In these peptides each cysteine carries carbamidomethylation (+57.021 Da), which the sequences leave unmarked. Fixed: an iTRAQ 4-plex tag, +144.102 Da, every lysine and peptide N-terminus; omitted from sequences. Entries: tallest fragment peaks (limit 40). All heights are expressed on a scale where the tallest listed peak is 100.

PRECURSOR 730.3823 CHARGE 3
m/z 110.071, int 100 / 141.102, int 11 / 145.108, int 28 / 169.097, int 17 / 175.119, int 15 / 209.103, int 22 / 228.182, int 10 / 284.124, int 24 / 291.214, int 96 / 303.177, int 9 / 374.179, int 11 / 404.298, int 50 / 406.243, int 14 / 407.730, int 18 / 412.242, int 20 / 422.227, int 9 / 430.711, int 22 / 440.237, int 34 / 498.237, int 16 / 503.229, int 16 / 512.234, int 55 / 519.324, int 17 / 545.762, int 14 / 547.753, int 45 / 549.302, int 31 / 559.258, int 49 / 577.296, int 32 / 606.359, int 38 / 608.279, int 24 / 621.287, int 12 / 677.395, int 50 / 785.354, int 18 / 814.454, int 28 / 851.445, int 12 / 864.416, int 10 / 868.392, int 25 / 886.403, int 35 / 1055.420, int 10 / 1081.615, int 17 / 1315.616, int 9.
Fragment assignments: 110.071 = imm(H) | 291.214 = y(1)+ | 677.395 = y(5)+ | 606.359 = y(4)+ | 440.237 = b(3)+ | 577.296 = b(4)+ | 549.302 = a(4)+ | 814.454 = y(6)+ | 145.108 = tag ion | 284.124 = int PAD | 209.103 = int HA | 430.711 = b(7)++ | 412.242 = a(3)+ | 407.730 = y(6)++ | 1081.615 = y(9)+ | 519.324 = y(3)+ | 169.097 = int PA | 406.243 = y(2)+ | 545.762 = b(9)-H2O++ | 141.102 = int PA-CO | 303.177 = b(2)+ | 422.227 = b(3)-H2O+
Putative peptide: ASHHPADFTPAVHASLDK
Confidence: high, 99%
Monoisotopic mass: 2188.1269 Da; Error: -0.8 ppm; Share of listed intensity explained: 61%; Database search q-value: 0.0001; Measured neutral mass: 2188.125 Da; Residues whose order the peaks leave open: A1-S2, P5-D7, F8-T9, P10-V12

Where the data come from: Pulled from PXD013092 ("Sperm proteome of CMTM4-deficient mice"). The specimen is from Mus musculus. The sample: material: sperm; itraq mix: Cmtm4 knockout and wild type. Enzymatic digestion was performed using trypsin. Instrument: Q Exactive.